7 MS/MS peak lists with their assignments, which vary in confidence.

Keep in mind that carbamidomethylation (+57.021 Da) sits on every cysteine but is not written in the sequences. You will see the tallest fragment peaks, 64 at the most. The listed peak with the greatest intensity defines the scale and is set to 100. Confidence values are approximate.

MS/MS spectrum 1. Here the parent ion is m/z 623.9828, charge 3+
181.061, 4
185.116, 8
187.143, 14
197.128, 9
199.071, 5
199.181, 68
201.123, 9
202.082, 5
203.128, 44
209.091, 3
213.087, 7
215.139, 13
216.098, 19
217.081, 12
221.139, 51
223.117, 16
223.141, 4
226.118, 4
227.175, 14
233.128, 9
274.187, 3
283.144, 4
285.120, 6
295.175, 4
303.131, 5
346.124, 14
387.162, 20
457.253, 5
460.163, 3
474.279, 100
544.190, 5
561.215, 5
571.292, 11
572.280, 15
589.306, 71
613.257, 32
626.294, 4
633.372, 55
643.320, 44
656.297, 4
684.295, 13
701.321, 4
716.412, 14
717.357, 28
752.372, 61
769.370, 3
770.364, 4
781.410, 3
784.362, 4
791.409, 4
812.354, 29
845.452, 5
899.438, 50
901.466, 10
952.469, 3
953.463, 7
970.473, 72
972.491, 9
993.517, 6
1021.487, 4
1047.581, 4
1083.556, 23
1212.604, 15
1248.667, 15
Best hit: LITNSEEIAFYN(deam)GNKR
Assignment confidence: very strong
Other contenders: nothing close
Modified residues: deamidation on N12
Calculated monoisotopic mass: 1868.9268 Da
Protein: ATP-binding cassette sub-family D member 3 (ABCD3, P28288)
Species: Homo sapiens
Explained peaks: {"474.28": "y4", "970.47": "y8", "589.31": "y5", "199.18": "a2", "752.37": "y6", "899.44": "y7", "1083.56": "y9", "216.10": "internal TN", "572.28": "y5-NH3", "1212.60": "y10", "346.12": "internal SEE", "227.18": "b2", "187.14": "internal IT-CO", "215.14": "internal IT", "217.08": "internal SE", "197.13": "internal IT-H2O", "285.12": "internal TNS-H2O", "303.13": "internal TNS", "199.07": "internal SE-H2O", "202.08": "internal NS", "457.25": "y4-NH3", "770.36": "b7-NH3", "769.37": "b7-H2O"}

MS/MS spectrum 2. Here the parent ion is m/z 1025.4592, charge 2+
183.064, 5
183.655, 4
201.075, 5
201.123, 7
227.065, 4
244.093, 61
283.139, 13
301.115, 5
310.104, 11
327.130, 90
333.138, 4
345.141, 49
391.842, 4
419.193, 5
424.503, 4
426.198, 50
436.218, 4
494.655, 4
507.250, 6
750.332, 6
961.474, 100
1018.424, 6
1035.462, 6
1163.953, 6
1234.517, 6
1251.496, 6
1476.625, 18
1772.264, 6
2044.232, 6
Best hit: DQTVIQNTDGNNNEAW(diox)AK
Assignment confidence: weak
Other contenders: nothing close
Explained peaks: {"327.13": "b3-H2O", "244.09": "b2", "426.20": "b4-H2O", "345.14": "b3", "1476.63": "y13-NH3", "201.12": "y2-NH3", "1035.46": "y9", "1018.42": "y9-NH3", "750.33": "y6", "507.25": "y4", "1234.52": "y11-NH3", "419.19": "y3-NH3", "227.07": "b2-NH3", "436.22": "y3"}

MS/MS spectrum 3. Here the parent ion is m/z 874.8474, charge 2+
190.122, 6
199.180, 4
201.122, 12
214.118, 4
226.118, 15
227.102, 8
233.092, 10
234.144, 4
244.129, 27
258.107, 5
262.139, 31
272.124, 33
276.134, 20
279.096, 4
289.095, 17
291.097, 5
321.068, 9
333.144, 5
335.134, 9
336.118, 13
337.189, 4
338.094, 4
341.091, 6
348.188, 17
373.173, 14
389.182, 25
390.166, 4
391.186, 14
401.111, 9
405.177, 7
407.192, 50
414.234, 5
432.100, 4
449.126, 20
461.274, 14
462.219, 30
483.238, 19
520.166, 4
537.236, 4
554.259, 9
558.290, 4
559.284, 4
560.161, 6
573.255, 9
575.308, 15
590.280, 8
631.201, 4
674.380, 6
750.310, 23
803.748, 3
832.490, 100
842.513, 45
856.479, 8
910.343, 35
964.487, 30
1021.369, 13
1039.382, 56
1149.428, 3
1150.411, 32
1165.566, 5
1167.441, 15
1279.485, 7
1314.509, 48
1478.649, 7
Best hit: YN(deam)GVFQECCQAEDK
Assignment confidence: very strong
Other contenders: nothing close
Modified residues: deamidation on N2
Calculated monoisotopic mass: 1747.6818 Da
Protein: Albumin (ALB, P02769)
Species: Bos taurus
Explained peaks: {"1039.38": "y8", "1314.51": "y10", "910.34": "y7", "272.12": "internal N(deam)GV", "1150.41": "y9-NH3", "262.14": "y2", "462.22": "y4", "244.13": "y2-H2O", "750.31": "y6", "449.13": "internal CCQ", "1167.44": "y9", "373.17": "y3-H2O", "391.19": "y3", "336.12": "b3", "1021.37": "y8-H2O", "573.26": "y5-NH3", "590.28": "y5", "405.18": "internal FQE", "279.10": "b2", "520.17": "internal CCQA", "1149.43": "y9-H2O"}

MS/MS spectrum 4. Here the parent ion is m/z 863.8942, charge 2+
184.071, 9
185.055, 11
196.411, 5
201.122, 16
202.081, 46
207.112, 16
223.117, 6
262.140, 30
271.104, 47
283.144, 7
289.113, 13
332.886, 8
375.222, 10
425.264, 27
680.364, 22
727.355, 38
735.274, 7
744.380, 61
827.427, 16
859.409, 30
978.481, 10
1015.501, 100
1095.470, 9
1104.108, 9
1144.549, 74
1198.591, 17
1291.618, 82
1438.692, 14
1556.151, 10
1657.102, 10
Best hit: SNSFFEGVDW(kyn)EHIR
Assignment confidence: strong
Other contenders: nothing close
Modified residues: oxidation to kynurenine on W10
Calculated monoisotopic mass: 1725.7747 Da
Protein: Serine/threonine-protein kinase 38 (STK38, Q15208)
Species: Homo sapiens
Explained peaks: {"1015.50": "y8", "1291.62": "y10", "1144.55": "y9", "744.38": "y5", "271.10": "b3-H2O", "202.08": "b2", "727.36": "y5-NH3", "859.41": "y6", "425.26": "y3", "1438.69": "y11", "289.11": "b3", "185.06": "b2-NH3", "184.07": "b2-H2O"}

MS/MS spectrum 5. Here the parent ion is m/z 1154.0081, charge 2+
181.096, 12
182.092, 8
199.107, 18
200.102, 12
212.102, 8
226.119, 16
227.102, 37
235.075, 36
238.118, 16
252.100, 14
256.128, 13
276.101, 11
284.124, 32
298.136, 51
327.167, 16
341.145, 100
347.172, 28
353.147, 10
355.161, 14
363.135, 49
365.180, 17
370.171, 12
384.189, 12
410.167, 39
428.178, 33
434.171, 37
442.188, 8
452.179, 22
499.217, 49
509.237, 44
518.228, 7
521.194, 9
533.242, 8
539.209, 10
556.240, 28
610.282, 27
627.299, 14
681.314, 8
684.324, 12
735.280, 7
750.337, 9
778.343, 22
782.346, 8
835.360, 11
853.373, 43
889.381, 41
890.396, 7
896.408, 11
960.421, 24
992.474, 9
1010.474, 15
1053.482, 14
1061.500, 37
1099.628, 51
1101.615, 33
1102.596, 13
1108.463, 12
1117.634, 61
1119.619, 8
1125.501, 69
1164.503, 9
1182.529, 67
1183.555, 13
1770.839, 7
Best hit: GDPTGAGPEASLEPGADSVSM(ox)QAF
Assignment confidence: strong
Other contenders: nothing close
Modified residues: oxidation on M21
Calculated monoisotopic mass: 2306.0009 Da
Protein: RNA-binding protein 10 (RBM10, P98175)
Species: Homo sapiens
Explained peaks: {"341.15": "internal PGAD", "1125.50": "y11", "1182.53": "b13", "363.14": "internal SM(ox)Q", "499.22": "b6", "853.37": "b10", "410.17": "b5-H2O", "434.17": "internal SM(ox)QA", "1061.50": "y11-CH4SO", "428.18": "b5", "284.12": "internal GPE", "556.24": "b7", "347.17": "y3-H2O", "365.18": "y3", "226.12": "internal AGP", "238.12": "internal PTG-H2O", "327.17": "internal PTGA", "355.16": "internal AGPE", "627.30": "internal PEASLE", "1053.48": "b12", "252.10": "b3-H2O", "256.13": "internal PTG", "384.19": "internal PTGAG", "1108.46": "y11-NH3", "835.36": "b10-H2O", "353.15": "b4-H2O", "1164.50": "b13-H2O", "782.35": "b9"}

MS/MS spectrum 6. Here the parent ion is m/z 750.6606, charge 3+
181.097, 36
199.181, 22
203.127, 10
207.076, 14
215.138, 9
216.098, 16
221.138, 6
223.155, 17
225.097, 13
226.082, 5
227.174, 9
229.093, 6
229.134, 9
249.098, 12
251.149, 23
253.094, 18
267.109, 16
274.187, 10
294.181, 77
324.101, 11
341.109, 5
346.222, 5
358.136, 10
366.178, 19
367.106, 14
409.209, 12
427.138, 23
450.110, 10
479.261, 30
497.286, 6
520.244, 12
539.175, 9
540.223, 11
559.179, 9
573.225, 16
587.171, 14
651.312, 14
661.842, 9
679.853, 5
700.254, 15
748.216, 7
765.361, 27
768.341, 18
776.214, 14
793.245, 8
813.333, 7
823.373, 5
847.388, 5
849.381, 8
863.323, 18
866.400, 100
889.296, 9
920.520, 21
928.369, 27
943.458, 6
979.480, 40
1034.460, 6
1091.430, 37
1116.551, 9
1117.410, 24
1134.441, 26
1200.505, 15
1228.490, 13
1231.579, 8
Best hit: (carb)-YCCEHLLDHITNNQDFK
Assignment confidence: strong
Other contenders: nothing close
Modified residues: carbamylation on the N-terminus
Calculated monoisotopic mass: 2248.9630 Da
Protein: Protein phosphatase 1A (PPM1A, P35813)
Species: Homo sapiens
Explained peaks: {"866.40": "y7", "294.18": "y2", "979.48": "y8", "479.26": "internal HLLD", "765.36": "y6", "1134.44": "b8", "427.14": "internal CEH", "366.18": "internal LDH", "207.08": "b1", "651.31": "y5", "587.17": "internal CCEH", "367.11": "b2", "409.21": "y3", "520.24": "y4-NH3", "540.22": "internal CEHL", "450.11": "internal CCE", "358.14": "internal NQD", "1116.55": "y9", "793.25": "b5", "849.38": "y7-NH3", "1231.58": "y10"}

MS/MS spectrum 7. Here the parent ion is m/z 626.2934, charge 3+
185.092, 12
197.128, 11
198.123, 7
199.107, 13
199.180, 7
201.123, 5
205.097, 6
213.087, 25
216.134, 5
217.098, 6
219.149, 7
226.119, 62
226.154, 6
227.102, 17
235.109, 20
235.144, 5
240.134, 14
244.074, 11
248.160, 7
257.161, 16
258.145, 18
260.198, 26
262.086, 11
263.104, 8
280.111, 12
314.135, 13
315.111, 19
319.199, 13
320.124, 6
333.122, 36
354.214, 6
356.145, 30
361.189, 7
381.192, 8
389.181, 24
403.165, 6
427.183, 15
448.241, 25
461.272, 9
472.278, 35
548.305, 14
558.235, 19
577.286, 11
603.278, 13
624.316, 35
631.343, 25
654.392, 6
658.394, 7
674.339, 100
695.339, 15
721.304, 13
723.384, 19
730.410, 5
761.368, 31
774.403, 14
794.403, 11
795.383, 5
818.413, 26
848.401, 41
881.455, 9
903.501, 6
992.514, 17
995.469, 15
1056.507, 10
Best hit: CTAPQYVDFVM(ox)SSVQK isolated at M+1
Assignment confidence: very strong
Other contenders: nothing close
Modified residues: oxidation on M11
Calculated monoisotopic mass: 1874.8543 Da
Protein: MOB kinase activator 2 (MOB2, Q70IA6)
Species: Homo sapiens
Explained peaks: {"333.12": "b3", "631.34": "y6-CH4SO", "315.11": "b3-H2O", "558.24": "b5", "258.15": "y2-NH3", "257.16": "y2-H2O", "695.34": "y6", "548.31": "y5", "721.30": "b6", "794.40": "y7", "262.09": "b2", "244.07": "b2-H2O", "1056.51": "y9", "461.27": "y4", "730.41": "y7-CH4SO"}

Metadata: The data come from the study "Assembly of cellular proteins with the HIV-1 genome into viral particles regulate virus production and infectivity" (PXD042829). Sample from Homo sapiens. The peptides come from proteins digested with trypsin. Measurements were performed with Q Exactive as the instrument. The peak lists were processed by MaxQuant, which moves fragments of known charge to their 1+ m/z.